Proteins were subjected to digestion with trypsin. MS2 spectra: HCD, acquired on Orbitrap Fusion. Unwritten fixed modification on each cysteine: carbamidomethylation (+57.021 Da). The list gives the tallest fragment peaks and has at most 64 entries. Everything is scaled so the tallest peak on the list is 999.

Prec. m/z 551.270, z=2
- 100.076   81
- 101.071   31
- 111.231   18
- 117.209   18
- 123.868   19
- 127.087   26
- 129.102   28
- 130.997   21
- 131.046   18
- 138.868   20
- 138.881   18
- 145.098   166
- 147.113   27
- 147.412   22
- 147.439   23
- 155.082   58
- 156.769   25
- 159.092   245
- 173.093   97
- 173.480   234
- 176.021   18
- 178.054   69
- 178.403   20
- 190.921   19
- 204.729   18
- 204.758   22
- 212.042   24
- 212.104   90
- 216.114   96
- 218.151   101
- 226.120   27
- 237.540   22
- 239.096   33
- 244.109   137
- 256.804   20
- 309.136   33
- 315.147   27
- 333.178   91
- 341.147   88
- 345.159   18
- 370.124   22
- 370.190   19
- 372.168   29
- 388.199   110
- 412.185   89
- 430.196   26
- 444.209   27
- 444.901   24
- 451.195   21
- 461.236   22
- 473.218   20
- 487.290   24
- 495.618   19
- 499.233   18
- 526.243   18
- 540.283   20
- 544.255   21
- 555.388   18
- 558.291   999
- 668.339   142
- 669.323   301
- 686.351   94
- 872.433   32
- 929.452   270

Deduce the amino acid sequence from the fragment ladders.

Precursor record: m/z 551.270 | charge 2+ | neutral mass 1100.525 Da.

Take water plus a proton (19.018) as the start and read the y series from the C-terminus:
y1 147.113: +128.095 = K
y2 218.151: +71.038 = A
y3 333.178: +115.027 = D
y4 461.236: +128.058 = Q
y5 558.291: +97.055 = P
y6 686.351: +128.060 = Q
y7 872.433: +186.082 = W
y8 929.452: +57.019 = G
The whole peptide (MH+) lies 172.08 above the last y ion, matching maybe A + T; order not shown

From a start of one proton (1.007), the b ions read from the N-terminal end:
b2 173.093: +172.086 = maybe A + T; order not shown
b? 544.255: +371.162 = a gap that this step does not resolve

Reading, N- to C-terminus: <172.086>GWQPQDAK (unresolved stretches are given as masses).

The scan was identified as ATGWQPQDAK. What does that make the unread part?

The gap of 172.086 is AT, calculated 172.085.
The whole peptide comes to 1100.525 Da, against 1100.525 measured.

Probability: 99%
Ion assignments: 147.113 = y1, 218.151 = y2, 333.178 = y3, 461.236 = y4, 558.291 = y5, 686.351 = y6, 872.433 = y7, 929.452 = y8, 173.093 = b2, 544.255 = b5, 129.102 = y1-18, 444.209 = y4-17, 540.283 = y5-18, 668.339 = y6-18, 669.323 = y6-17, 155.082 = b2-18, 212.104 = b3-18, 526.243 = b5-18, 145.098 = a2, 216.114 = internal GW-28, 226.120 = internal QP, 244.109 = internal GW, 315.147 = internal WQ, 341.147 = internal PQD, 345.159 = internal TGW, 372.168 = internal GWQ, 412.185 = internal PQDA, 473.218 = internal TGWQ, 101.071 = imm. Q, 159.092 = imm. W